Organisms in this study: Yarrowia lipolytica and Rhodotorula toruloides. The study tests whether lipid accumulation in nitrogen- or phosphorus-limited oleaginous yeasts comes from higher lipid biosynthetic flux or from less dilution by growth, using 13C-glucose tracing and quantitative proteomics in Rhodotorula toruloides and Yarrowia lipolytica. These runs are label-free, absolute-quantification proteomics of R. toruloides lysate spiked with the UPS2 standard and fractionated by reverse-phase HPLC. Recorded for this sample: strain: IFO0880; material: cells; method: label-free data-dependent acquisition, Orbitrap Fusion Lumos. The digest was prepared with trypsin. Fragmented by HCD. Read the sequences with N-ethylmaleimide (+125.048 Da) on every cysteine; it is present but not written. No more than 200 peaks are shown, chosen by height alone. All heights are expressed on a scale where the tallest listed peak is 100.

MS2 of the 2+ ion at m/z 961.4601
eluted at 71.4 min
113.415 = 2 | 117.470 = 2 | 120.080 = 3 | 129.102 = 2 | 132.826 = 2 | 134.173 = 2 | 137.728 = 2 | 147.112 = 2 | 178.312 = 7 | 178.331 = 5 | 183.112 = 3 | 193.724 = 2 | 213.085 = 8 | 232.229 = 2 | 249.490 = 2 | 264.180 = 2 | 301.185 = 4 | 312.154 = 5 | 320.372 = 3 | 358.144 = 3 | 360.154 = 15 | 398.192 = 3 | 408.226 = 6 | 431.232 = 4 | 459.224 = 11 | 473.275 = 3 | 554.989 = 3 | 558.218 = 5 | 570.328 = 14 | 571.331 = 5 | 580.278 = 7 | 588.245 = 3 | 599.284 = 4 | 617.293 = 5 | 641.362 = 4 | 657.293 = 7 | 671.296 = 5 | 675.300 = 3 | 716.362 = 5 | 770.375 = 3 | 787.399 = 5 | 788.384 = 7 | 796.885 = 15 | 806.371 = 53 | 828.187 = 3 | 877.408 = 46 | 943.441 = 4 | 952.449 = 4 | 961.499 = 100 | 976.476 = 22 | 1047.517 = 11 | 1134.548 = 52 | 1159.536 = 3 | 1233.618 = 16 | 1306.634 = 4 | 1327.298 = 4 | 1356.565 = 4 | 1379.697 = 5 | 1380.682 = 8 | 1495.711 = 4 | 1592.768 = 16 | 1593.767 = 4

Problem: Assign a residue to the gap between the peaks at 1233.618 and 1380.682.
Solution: The distance between the peaks is 147.064, which fits the residue mass of phenylalanine (F), 147.068.

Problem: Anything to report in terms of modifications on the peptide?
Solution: No.

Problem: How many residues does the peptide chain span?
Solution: Number of residues: 18.

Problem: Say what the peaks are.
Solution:
120.080,imm(F)
129.102,y1-H2O
147.112,y1
183.112,b2-H2O
213.085,int PD
312.154,b3-H2O
360.154,int PDF
408.226,y3
459.224,int PDFV
580.278,y5
617.293,int PDFVSA
770.375,b7-H2O
788.384,b7
796.885,y15^2
806.371,y7
877.408,y8
976.476,y9
1047.517,y10
1134.548,y11
1233.618,y12
1380.682,y13
1495.711,y14
1592.768,y15
1593.767,y15 M+1

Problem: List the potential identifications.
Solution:
* LSEPDFVSAVAPEGDFNK | 0.99